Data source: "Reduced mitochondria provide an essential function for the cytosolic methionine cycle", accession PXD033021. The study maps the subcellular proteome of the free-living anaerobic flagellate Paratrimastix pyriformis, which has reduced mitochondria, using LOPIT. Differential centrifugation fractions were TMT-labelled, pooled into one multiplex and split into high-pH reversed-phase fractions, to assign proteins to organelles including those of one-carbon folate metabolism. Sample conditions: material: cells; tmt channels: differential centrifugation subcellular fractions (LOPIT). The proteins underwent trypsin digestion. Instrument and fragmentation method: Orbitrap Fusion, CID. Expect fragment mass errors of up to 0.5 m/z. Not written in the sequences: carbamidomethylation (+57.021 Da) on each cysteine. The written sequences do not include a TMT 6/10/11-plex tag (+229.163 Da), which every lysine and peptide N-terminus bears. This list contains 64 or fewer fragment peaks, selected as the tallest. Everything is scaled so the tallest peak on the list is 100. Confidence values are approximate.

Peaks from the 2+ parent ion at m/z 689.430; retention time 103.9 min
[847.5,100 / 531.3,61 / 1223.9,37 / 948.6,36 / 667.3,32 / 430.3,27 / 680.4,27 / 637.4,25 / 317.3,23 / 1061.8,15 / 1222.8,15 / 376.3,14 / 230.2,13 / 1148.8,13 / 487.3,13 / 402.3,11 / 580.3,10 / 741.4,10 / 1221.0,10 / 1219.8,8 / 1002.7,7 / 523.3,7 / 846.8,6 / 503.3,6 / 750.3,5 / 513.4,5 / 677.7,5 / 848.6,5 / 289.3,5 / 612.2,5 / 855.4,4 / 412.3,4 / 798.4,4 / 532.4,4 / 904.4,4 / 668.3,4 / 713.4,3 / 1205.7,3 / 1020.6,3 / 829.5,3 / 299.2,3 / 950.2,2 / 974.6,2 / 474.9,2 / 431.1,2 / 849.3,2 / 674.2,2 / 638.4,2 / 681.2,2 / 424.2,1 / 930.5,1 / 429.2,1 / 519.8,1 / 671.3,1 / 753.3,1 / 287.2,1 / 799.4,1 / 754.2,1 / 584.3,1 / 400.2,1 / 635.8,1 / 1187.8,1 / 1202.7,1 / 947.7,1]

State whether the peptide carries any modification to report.
The answer is no.

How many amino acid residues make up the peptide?
9 residues.

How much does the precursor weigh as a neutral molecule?
1376.845 Da, found by subtracting 1.00728 from the m/z and multiplying the difference by 2.

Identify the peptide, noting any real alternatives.
SITPLGGFK
Conf.: firm

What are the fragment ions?
847.5 [y6], 531.3 [b3], 948.6 [y7], 430.3 [b2], 680.4 [prec-H2O²⁺], 637.4 [y4], 317.3 [b1], 1061.8 [y8], 376.3 [y1], 402.3 [a2], 580.3 [y3], 741.4 [b5], 1002.7 [b8], 523.3 [y2], 503.3 [a3], 750.3 [y5], 513.4 [b3-H2O], 848.6 [y6+i], 289.3 [a1], 855.4 [b7], 412.3 [b2-H2O], 798.4 [b6], 532.4 [b3+i], 713.4 [a5], 829.5 [y6-H2O], 974.6 [a8], 474.9 [y7²⁺], 431.1 [b2+i], 638.4 [y4+i], 799.4 [b6+i]

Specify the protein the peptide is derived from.
60S ribosomal protein L3 (PAPYR_9099, A0ABQ8UBZ4), residues 300 to 308.

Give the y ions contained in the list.
y1, y2, y3, y4, y5, y6, y7 and y8.

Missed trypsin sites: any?
The peptide contains none.